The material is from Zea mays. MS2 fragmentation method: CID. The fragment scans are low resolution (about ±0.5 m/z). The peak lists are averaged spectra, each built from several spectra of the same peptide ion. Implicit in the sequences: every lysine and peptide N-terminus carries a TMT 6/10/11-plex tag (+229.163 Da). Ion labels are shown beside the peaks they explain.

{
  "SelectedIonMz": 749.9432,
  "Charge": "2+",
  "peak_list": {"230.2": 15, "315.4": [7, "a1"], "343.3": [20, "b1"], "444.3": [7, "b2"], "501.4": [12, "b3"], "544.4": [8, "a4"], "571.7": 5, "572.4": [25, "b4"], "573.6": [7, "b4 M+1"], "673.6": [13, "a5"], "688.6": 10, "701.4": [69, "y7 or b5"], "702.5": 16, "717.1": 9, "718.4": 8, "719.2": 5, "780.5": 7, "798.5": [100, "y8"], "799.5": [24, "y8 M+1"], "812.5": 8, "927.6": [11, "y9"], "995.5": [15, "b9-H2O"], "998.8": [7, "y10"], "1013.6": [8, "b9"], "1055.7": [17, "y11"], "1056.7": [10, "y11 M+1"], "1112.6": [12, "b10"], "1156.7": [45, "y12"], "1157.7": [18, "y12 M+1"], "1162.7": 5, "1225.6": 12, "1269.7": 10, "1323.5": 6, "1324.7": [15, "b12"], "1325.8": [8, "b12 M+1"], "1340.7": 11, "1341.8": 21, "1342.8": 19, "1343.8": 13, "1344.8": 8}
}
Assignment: LTGAEPAGSVLVR 99%
Molecular formula: C63[13C]4H116N17[15N]O20; Calculated monoisotopic mass: 1497.8718 Da; Explained intensity: 71%